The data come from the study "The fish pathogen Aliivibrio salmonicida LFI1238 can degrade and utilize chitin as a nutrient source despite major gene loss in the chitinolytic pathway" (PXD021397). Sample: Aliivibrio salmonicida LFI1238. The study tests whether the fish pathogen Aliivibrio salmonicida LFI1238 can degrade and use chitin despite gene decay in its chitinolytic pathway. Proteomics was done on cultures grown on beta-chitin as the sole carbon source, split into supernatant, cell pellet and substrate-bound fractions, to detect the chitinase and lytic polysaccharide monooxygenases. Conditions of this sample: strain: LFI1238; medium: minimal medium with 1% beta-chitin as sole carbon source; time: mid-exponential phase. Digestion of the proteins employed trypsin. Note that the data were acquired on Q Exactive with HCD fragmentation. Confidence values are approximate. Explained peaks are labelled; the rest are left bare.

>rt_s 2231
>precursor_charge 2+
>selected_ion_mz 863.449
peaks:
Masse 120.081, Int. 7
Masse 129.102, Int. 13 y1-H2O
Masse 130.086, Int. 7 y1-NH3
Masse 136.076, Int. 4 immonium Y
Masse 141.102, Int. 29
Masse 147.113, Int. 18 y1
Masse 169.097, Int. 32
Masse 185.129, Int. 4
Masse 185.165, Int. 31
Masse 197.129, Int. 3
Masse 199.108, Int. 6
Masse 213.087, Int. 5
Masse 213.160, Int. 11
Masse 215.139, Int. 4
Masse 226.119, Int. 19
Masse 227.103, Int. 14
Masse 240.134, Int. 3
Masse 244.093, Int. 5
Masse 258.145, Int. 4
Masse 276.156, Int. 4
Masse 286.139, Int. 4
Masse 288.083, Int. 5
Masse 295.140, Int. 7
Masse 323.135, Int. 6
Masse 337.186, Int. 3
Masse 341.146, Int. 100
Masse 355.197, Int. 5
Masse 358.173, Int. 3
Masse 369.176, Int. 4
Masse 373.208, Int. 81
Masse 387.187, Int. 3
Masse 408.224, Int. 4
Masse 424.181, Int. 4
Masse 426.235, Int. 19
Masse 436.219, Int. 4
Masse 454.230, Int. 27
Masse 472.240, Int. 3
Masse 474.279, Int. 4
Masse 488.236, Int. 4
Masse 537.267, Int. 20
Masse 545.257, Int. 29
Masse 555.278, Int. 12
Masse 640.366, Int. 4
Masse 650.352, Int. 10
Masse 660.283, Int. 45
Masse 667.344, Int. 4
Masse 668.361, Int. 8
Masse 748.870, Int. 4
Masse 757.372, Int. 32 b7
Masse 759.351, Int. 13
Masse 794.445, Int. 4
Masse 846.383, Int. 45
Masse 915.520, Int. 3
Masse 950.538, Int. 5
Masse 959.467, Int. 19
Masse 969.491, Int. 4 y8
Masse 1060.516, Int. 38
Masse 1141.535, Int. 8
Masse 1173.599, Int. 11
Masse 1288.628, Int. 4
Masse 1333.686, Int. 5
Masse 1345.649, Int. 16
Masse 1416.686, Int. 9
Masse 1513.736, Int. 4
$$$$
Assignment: DNAKNTLYLQMSSLK 60%
Measured neutral mass: 1724.883 Da